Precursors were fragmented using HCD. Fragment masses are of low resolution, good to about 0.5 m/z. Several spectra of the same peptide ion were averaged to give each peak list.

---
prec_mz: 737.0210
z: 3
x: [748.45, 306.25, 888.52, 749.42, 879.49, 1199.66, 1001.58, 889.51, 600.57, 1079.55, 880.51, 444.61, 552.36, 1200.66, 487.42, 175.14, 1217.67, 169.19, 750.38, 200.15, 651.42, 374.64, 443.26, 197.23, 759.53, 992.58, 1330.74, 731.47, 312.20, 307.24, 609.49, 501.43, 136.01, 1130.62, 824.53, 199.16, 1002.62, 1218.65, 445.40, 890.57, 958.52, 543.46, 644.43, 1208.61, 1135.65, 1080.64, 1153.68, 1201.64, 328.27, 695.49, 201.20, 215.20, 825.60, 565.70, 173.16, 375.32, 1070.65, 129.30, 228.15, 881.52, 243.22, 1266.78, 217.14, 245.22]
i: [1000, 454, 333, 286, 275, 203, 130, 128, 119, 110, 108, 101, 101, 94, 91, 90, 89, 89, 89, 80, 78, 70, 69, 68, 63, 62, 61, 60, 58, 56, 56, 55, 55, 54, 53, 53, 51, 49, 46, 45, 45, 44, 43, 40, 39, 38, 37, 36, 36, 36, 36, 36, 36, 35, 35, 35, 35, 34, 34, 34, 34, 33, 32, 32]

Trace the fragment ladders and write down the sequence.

Charge 3+ and m/z 737.0210 put the neutral mass of the precursor at 2208.041 Da.

From a start of water plus a proton (19.018), the y ions read from the C-terminal end:
y1 175.14: +156.12 = R
y2 306.25: +131.11 = M
y4 552.36: +246.11 = possibly D + M, or F + V, or M(+15.99) + V
y5 651.42: +99.06 = V
y6 748.45: +97.03 = P
y7 879.49: +131.04 = M
y8 992.58: +113.09 = L/I
y9 1079.55: +86.97 = S
y10 1208.61: +129.06 = E
Delta mass, final y ion to intact peptide (MH+): 1000.44 = an unassigned stretch

From a start of one proton (1.007), the b ions read from the N-terminal end:
b2 228.15: +227.14 = possibly A + R, or K/Q + V, or L/I + N
b3 375.32: +147.17 = maybe F, or M(+15.99)
b5 644.43: +269.11 = possibly L/I + R
b6 759.53: +115.10 = D
b7 888.52: +128.99 = E
b8 1001.58: +113.06 = L/I
b9 1130.62: +129.04 = E
b10 1217.67: +87.05 = S
b11 1330.74: +113.07 = L/I

That gives <gap 227.14><gap 147.17><gap 269.11>DELESLMPV<gap 246.11>MR; these steps do not settle the rest. L is written for L/I.

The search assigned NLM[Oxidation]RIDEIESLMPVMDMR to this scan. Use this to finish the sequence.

The gap of 227.14 is NL, calculated 227.127.
The gap of 147.17 is M[Oxidation], calculated 147.035.
The gap of 269.11 is RI, calculated 269.185.
The gap of 246.11 is MD, calculated 246.067.
Whole peptide: calculated 2208.041 Da, measured 2208.041.

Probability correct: 0.99
Fragment annotation:
175.14	y1 +R
306.25	y2 +M
552.36	y4 +MD
651.42	y5 +V
748.45	y6 +P
879.49	y7 +M
992.58	y8 +L
1079.55	y9 +S
1208.61	y10 +E
228.15	b2 +NL
375.32	b3 +M[Oxidation]
644.43	b5 +RI
759.53	b6 +D
888.52	b7 +E
1001.58	b8 +I
501.43	b8^2
1130.62	b9 +E
1217.67	b10 +S
609.49	b10^2
1330.74	b11 +L
1199.66	b10-18
600.57	b10-18^2
200.15	a2
749.42	y6 M+1
880.51	y7 M+1
889.51	b7 M+1
1002.62	b8 M+1
1080.64	y9 M+1
1200.66	b10-18 M+1
1218.65	b10 M+1